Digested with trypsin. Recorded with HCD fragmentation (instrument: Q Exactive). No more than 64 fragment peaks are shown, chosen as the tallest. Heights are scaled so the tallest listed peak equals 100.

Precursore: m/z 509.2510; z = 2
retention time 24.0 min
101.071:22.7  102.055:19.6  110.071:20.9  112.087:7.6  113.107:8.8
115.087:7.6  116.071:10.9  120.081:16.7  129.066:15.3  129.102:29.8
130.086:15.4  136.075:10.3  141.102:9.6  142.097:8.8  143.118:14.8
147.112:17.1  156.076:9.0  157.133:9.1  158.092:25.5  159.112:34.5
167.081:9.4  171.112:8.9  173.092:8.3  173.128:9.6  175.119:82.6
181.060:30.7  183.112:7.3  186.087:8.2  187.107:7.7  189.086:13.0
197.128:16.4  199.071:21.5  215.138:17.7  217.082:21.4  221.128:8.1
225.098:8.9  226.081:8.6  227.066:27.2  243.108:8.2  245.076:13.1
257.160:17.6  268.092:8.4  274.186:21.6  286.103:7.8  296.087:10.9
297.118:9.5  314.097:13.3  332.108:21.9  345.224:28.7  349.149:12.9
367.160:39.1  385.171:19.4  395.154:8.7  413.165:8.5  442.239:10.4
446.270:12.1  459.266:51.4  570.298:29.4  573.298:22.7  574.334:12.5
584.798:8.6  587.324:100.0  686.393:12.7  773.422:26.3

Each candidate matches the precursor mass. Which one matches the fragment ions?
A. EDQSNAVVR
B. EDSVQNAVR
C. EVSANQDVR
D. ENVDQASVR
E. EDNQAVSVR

Chosen: B (EDSVQNAVR). Looking at matched b and y ions, we get 4 for A, 9 for B, 2 for C, 2 for D and 4 for E.

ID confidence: confident
Labelled peaks: y1 at 175.119, y2 at 274.186, y3 at 345.224, y4 at 459.266, y5 at 587.324, y6 at 686.393, y7 at 773.422, b2 at 245.076, b3 at 332.108, y1-NH3 at 158.092, y2-NH3 at 257.160, y4-NH3 at 442.239, y5-NH3 at 570.298, b2-H2O at 227.066, b3-H2O at 314.097, b4-H2O at 413.165, a1 at 102.055, a2 at 217.082, internal AV-CO at 143.118, internal SV-CO at 159.112, internal AV at 171.112, internal NA at 186.087, internal SV at 187.107, internal QN at 243.108, immonium Q at 101.071, immonium R-NH3 at 112.087